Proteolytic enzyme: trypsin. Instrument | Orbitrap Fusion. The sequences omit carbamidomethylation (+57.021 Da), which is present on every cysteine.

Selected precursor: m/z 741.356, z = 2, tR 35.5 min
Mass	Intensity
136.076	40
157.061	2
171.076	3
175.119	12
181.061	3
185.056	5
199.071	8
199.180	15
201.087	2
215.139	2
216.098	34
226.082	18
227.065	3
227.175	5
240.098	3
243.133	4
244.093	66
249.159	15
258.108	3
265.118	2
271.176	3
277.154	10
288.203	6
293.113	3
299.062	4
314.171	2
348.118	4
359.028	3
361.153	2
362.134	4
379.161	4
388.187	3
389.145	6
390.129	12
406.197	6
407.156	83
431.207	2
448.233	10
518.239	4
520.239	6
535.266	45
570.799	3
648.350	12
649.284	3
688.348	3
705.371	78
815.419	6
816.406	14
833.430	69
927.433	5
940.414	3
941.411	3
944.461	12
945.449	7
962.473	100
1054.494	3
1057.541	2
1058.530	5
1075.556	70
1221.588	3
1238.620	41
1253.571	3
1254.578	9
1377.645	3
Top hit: NEYLEQGISCLR, very high, 99%
Mods: only the fixed ones
Chemical formula: C62H100N18O22S
Monoisotopic mass: 1480.6980 Da
Cleavages seen: 10 of 11
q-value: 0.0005
Measured neutral mass: 1480.697 Da
Order not fixed by the main ion series: N1-E2
Annotation: Y immonium at 136.076, y(1) at 175.119, int. LE-28 at 215.139, a(2) at 216.098, b(2)-18 at 226.082, b(2)-17 at 227.065, int. EQ-18 at 240.098, int. LE at 243.133, b(2) at 244.093, int. YL-28 at 249.159, int. EQ at 258.108, int. EY-28 at 265.118, y(2)-17 at 271.176, int. YL at 277.154, y(2) at 288.203, int. EY at 293.113, int. ISC at 361.153, a(3) at 379.161, int. EYL-18 at 388.187, b(3)-18 at 389.145, b(3)-17 at 390.129, int. EYL at 406.197, b(3) at 407.156, y(3)-17 at 431.207, y(3) at 448.233, y(4)-17 at 518.239, b(4) at 520.239, y(4) at 535.266, y(5) at 648.350, b(5) at 649.284, y(6)-17 at 688.348, y(6) at 705.371, y(7)-18 at 815.419, y(7)-17 at 816.406, y(7) at 833.430, y(8)-18 at 944.461, y(8)-17 at 945.449, y(8) at 962.473, y(9)-18 at 1057.541, y(9)-17 at 1058.530, y(9) at 1075.556, y(10)-17 at 1221.588, y(10) at 1238.620